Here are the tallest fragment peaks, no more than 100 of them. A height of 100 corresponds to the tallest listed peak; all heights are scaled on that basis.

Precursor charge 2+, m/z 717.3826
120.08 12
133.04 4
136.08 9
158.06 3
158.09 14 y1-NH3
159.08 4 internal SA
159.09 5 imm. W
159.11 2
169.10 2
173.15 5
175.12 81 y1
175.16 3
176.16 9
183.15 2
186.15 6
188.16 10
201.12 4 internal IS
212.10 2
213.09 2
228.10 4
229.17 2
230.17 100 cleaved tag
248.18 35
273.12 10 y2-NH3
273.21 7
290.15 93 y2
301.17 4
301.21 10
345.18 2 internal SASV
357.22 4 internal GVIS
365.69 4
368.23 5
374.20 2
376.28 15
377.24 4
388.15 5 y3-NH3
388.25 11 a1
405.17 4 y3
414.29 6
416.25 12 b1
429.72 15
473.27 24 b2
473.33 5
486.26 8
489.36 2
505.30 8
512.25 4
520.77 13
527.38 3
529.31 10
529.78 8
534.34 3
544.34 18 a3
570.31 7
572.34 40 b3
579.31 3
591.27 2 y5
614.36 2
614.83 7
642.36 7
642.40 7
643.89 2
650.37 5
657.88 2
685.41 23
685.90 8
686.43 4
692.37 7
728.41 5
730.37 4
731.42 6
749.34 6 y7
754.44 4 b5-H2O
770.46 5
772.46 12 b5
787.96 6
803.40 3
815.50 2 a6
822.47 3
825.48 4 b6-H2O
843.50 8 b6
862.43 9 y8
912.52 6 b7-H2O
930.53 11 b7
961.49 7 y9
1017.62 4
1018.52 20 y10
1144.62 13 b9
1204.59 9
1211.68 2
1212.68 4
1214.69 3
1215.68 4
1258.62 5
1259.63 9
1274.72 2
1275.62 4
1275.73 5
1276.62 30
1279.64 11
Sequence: [+229.1629]-WGVISASVDDR
Estimated confidence: near certain, 99%
Precursor mass error: -0.5 ppm
Backbone bonds with an ion: 10 of 10
Taxon: Homo sapiens
Precursor neutral mass: 1432.751 Da

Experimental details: Species: Homo sapiens. Experimental condition: material: lung tissue; clinical group: never-smoker lung adenocarcinoma without EGFR or ALK alteration; extract: tryptic peptides, high-pH reversed-phase fraction, global proteome; fraction: 6. Digestion protease: trypsin. Mass spectrometer Q Exactive, fragmentation HCD.